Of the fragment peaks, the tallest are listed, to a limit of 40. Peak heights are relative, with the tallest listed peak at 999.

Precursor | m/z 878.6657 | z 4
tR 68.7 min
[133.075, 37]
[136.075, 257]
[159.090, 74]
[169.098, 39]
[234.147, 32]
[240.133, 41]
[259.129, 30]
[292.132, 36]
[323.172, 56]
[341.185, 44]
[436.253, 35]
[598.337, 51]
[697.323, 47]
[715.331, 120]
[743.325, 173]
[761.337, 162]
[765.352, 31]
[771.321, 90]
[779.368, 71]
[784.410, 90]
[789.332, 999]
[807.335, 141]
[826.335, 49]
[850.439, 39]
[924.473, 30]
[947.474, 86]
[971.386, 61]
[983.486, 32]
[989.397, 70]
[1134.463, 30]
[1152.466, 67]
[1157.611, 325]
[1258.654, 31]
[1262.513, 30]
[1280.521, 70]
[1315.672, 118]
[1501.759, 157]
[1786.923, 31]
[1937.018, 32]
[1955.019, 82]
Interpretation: EEDW[+15.9949]HLYYQYNPAATIWGTPLYWGHAVSK - 0.55 or EEDWH[+15.9949]LYYQYNPAATIWGTPLYWGHAVSK - 0.15
The doubt is over which residue is modified.
Precursor neutral mass: 3510.634 Da
Assignments, taking the likeliest candidate:
y10	1157.611
Imm-Y	136.075
y13	1501.759
y12	1315.672
y7	784.410
y8	947.474
y18	1955.019
Imm-W	159.090
b9	1280.521
b7	989.397
b8	1152.466
b7-H2O	971.386
y6	598.337
b6	826.335
int. PAA	240.133
int. PA	169.098
y2	234.147
y18-H2O	1937.018
y11	1258.654
y16	1786.923
b8-H2O	1134.463
b9-H2O	1262.513

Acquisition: Cleavage enzyme: trypsin.